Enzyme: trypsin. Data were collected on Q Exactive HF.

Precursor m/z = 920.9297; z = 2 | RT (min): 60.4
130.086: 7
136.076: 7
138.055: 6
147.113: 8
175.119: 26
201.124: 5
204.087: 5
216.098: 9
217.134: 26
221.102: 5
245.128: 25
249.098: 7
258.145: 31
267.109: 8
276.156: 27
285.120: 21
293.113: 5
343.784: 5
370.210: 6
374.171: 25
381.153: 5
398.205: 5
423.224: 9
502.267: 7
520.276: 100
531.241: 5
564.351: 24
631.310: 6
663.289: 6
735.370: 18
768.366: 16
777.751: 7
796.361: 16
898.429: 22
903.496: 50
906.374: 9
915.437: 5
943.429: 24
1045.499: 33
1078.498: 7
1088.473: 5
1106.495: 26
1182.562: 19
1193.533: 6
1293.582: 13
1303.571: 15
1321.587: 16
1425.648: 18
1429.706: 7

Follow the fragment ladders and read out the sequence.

For precursor m/z 920.9297 and charge 2+: neutral mass 1839.845 Da.

The y series is read from the C-terminus and starts from water plus a proton (19.018):
y1 147.113: +128.095 = K
y2 276.156: +129.043 = E
y3 423.224: +147.068 = F
y4 520.276: +97.052 = P
y6 735.370: +215.094 = a gap that could be N + T, or Q + S
y7 898.429: +163.059 = Y
y8 1045.499: +147.070 = F
y9 1182.562: +137.063 = H
y11 1425.648: +243.086 = a gap that could be D + Q, or E + N, or G + W
Step from the last y ion to MH+: 415.20 = an unresolved gap

b ions in order from the N-terminus, measured from a proton (1.007):
b? 216.098: +215.091 = a gap that could be N + T, or Q + S
b? 531.241: +315.143 = an unresolved gap
b? 796.361: +265.120 = a gap that could be H + Q
b? 943.429: +147.068 = F
b? 1106.495: +163.066 = Y
b? 1193.533: +87.038 = S
b? 1321.587: +128.054 = Q

Joining the ladders at b 216.098 and y 1425.648: 200.11 = a gap that could be L/I + S, or T + V
Joining the ladders at b 531.241 and y 1425.648: 115.03 = D
Joining the ladders at b 531.241 and y 1182.562: 128.06 = Q

Putting the steps together: [215.091 Da][200.11 Da]DQHFYSQPFEK. This is not a full sequence.

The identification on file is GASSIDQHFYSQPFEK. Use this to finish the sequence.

GAS weighs 215.091, for the gap of 215.091.
SI weighs 200.116, for the gap of 200.11.
Peptide mass: 1839.843 Da (calculated).

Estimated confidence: secure
Assignments: 130.086 is y1-17; 136.076 is imm Y; 147.113 is y1; 201.124 is int(SI); 216.098 is b3; 217.134 is int(PF-28); 245.128 is int(PF); 258.145 is y2-18; 276.156 is y2; 285.120 is b4-18; 374.171 is int(PFE); 381.153 is int(DQH); 398.205 is b5-18; 423.224 is y3; 502.267 is y4-18; 520.276 is y4; 531.241 is b6; 631.310 is y5-17; 735.370 is y6; 768.366 is a8; 796.361 is b8; 898.429 is y7; 915.437 is a9; 943.429 is b9; 1045.499 is y8; 1078.498 is a10; 1088.473 is b10-18; 1106.495 is b10; 1182.562 is y9; 1193.533 is b11; 1293.582 is y10-17; 1303.571 is b12-18; 1321.587 is b12; 1425.648 is y11